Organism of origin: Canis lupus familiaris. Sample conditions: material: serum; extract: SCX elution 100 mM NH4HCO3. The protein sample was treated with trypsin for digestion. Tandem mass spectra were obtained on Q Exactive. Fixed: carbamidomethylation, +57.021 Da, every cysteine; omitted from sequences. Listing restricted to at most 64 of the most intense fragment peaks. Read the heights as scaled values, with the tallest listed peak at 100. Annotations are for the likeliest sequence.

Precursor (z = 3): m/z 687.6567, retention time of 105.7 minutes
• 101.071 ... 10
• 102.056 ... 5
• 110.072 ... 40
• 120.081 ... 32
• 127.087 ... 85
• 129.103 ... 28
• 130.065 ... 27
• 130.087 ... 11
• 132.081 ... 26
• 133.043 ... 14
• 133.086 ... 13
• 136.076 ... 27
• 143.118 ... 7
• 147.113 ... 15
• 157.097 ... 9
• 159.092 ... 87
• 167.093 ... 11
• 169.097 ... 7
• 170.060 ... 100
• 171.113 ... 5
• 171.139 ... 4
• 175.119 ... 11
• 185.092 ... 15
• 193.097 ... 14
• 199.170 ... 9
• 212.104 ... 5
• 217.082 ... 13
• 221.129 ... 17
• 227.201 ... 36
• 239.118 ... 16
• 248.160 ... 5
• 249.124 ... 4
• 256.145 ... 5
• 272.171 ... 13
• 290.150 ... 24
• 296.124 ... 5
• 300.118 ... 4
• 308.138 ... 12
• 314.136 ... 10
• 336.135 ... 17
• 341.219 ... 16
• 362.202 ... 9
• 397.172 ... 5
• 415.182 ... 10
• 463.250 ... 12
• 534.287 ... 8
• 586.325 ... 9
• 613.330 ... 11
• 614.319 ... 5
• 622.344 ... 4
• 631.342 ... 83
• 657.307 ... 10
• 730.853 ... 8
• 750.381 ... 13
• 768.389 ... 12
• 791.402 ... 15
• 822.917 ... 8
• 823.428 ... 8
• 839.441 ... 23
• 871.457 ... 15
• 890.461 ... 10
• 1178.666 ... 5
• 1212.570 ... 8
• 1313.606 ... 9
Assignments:
y1 +K 147.113
y2 +T 248.160
y3 +N 362.202
y4 +T 463.250
y5 +A 534.287
y6 +P 631.342
y7 +H 768.389
y8 +A 839.441
y11 +CNV 1212.570
y12 +T 1313.606
y12(2+) 657.307
y13(2+) +F 730.853
y1-H2O 129.103
y1-NH3 130.087
y6-H2O 613.330
y6-NH3 614.319
y7-H2O 750.381
a2 256.145
internal PSE-H2O 296.124
internal PSE 314.136
internal PSET 415.182
imm E 102.056
imm H 110.072
imm F 120.081
imm C(cam) 133.043
imm W 159.092
Likeliest peptide: WPSETFTCNVAHPATNTK
Match confidence: firm, 99%
Modified residues: only the fixed ones
Monoisotopic mass: 2059.9422 Da
Precursor mass error: +3.0 ppm
Cleavages seen: 11 of 17
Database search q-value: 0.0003
Observed mass: 2059.948 Da